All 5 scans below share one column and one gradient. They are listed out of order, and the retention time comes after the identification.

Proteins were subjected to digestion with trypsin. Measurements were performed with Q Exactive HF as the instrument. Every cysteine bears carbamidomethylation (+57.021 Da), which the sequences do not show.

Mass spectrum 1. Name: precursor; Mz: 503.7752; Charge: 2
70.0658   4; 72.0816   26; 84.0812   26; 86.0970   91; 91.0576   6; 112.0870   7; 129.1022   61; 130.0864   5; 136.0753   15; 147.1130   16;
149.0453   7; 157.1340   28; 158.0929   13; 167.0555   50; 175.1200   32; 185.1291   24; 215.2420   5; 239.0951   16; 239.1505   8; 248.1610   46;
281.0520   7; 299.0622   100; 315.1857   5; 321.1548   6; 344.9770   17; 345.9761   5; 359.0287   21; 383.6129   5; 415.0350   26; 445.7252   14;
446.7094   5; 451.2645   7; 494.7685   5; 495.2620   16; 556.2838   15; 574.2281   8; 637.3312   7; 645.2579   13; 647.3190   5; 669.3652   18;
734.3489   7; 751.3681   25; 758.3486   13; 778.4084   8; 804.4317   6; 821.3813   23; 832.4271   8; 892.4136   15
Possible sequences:
#1 VRNGELYR [0.95]
Peak identities: {"72.0816": "immonium V", "86.0970": "immonium L/I", "112.0870": "immonium R-NH3", "136.0753": "immonium Y", "158.0929": "y1-NH3", "175.1200": "y1", "239.1505": "b2-NH3", "321.1548": "y2-NH3", "445.7252": "y7-NH3++", "451.2645": "y3", "494.7685": "p-H2O++", "495.2620": "p-NH3++", "556.2838": "b5", "637.3312": "y5", "669.3652": "b6", "734.3489": "y6-NH3", "751.3681": "y6", "804.4317": "a7", "832.4271": "b7"}
Recorded at 11.5 min

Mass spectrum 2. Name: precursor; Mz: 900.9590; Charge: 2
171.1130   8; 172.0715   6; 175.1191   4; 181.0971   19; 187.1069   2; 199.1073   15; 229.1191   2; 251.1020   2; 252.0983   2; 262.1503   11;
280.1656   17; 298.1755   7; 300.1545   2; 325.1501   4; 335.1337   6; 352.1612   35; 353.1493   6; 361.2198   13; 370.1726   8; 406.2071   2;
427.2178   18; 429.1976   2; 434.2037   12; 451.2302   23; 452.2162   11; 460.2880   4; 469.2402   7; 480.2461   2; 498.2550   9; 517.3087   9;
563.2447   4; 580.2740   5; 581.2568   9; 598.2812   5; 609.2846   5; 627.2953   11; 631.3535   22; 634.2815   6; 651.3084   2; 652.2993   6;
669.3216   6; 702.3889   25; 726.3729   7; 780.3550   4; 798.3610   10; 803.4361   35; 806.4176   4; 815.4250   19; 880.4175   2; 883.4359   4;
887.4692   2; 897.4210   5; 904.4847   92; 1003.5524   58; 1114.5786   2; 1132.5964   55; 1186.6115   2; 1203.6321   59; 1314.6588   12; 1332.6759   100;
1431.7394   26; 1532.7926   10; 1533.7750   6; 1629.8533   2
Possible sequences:
#1 GNPTVEAEVTTANGVVSR [0.99]
Peak identities: {"171.1130": "int. PT-CO", "172.0715": "b2", "175.1191": "y1", "181.0971": "int. PT-H2O", "187.1069": "int. VS", "199.1073": "int. PT", "229.1191": "int. VE", "252.0983": "b3-NH3", "262.1503": "y2", "280.1656": "int. PTV-H2O", "298.1755": "int. PTV", "300.1545": "int. VEA", "352.1612": "b4-H2O", "353.1493": "b4-NH3", "361.2198": "y3", "370.1726": "b4", "427.2178": "int. PTVE", "429.1976": "int. VEAE", "451.2302": "b5-H2O", "452.2162": "b5-NH3", "460.2880": "y4", "469.2402": "b5", "498.2550": "int. PTVEA", "517.3087": "y5", "580.2740": "b6-H2O", "581.2568": "b6-NH3", "598.2812": "b6", "627.2953": "int. PTVEAE", "631.3535": "y6", "651.3084": "b7-H2O", "652.2993": "b7-NH3", "669.3216": "b7", "702.3889": "y7", "780.3550": "b8-H2O", "798.3610": "b8", "803.4361": "y8", "806.4176": "y16-H2O++", "815.4250": "y16++", "904.4847": "y9", "1003.5524": "y10", "1114.5786": "y11-H2O", "1132.5964": "y11", "1186.6115": "y12-NH3", "1203.6321": "y12", "1314.6588": "y13-H2O", "1332.6759": "y13", "1431.7394": "y14", "1532.7926": "y15", "1629.8533": "y16"}
Recorded at 39.1 min

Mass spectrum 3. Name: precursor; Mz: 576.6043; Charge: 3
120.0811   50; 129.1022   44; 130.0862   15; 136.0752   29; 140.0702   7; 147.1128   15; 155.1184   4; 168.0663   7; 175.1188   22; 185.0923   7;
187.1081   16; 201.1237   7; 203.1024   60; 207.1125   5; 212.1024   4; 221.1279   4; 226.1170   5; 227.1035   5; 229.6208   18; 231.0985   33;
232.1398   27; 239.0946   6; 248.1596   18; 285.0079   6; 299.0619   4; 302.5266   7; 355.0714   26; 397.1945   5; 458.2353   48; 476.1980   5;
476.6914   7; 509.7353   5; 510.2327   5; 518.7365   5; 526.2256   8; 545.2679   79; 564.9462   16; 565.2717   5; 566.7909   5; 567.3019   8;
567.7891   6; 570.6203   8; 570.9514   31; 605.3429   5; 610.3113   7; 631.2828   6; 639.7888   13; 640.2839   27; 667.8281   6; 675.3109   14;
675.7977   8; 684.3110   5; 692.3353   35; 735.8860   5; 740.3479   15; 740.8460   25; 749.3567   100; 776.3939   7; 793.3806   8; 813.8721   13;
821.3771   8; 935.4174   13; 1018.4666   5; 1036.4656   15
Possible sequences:
#1 TEYDRGVNTFSPEGR [0.99]
Peak identities: {"120.0811": "immonium F", "136.0752": "immonium Y", "175.1188": "y1", "185.0923": "int. SP", "203.1024": "a2", "227.1035": "int. PE", "229.6208": "y4++", "231.0985": "b2", "232.1398": "y2", "397.1945": "y7++", "458.2353": "y4", "509.7353": "b9-H2O++", "510.2327": "b9-H2O++ isotope", "518.7365": "b9++", "545.2679": "y5", "610.3113": "y11++", "667.8281": "y12++", "675.3109": "y6-NH3", "675.7977": "b12-NH3++", "684.3110": "b12++", "692.3353": "y6", "740.3479": "y13-H2O++", "740.8460": "y13-NH3++", "749.3567": "y13++", "793.3806": "y7", "813.8721": "y14++", "821.3771": "b7", "935.4174": "b8", "1036.4656": "b9"}
Recorded at 28.8 min

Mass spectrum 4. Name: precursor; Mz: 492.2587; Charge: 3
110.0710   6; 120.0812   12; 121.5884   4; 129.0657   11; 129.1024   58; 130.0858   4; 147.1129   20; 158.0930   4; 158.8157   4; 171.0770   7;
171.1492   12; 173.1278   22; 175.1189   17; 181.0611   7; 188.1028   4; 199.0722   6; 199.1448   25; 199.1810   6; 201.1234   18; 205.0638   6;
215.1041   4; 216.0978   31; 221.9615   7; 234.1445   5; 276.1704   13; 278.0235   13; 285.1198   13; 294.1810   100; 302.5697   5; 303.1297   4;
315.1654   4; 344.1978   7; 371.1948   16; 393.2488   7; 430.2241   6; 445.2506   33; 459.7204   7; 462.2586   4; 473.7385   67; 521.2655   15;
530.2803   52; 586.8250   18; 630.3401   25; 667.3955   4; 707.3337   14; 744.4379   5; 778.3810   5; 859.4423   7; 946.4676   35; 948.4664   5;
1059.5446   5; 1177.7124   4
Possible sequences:
#1 TNSLISGDNKGAAAR [0.99]
Peak identities: {"129.0657": "int. GA", "158.0930": "y1-NH3", "173.1278": "int. SL-CO", "175.1189": "y1", "188.1028": "a2", "199.0722": "b2-NH3", "201.1234": "int. SL", "216.0978": "b2", "285.1198": "b3-H2O", "303.1297": "b3", "315.1654": "int. NSL", "344.1978": "y7++", "430.2241": "y9++", "445.2506": "y5", "473.7385": "y10++", "530.2803": "y11++", "586.8250": "y12++", "630.3401": "y13++", "859.4423": "y9", "946.4676": "y10", "1059.5446": "y11"}
Recorded at 16.0 min

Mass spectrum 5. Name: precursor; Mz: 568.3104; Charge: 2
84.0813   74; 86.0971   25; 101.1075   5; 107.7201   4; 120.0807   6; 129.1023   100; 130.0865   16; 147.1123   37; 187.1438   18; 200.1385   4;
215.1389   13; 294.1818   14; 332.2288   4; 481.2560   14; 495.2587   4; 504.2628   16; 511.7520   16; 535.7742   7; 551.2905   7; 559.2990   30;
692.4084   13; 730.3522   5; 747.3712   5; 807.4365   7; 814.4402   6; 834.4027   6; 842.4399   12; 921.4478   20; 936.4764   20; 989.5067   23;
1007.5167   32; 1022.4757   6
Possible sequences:
#1 KAEDRELFK [0.99]
Peak identities: {"84.0813": "immonium K-NH3", "86.0971": "immonium L/I", "101.1075": "a1", "120.0807": "immonium F", "129.1023": "y1-H2O", "130.0865": "y1-NH3", "147.1123": "y1", "200.1385": "b2", "294.1818": "y2", "495.2587": "b8++", "504.2628": "y8++", "559.2990": "p-H2O++", "692.4084": "y5", "807.4365": "y6", "814.4402": "a7", "842.4399": "b7", "936.4764": "y7", "989.5067": "b8", "1007.5167": "y8"}
Recorded at 13.5 min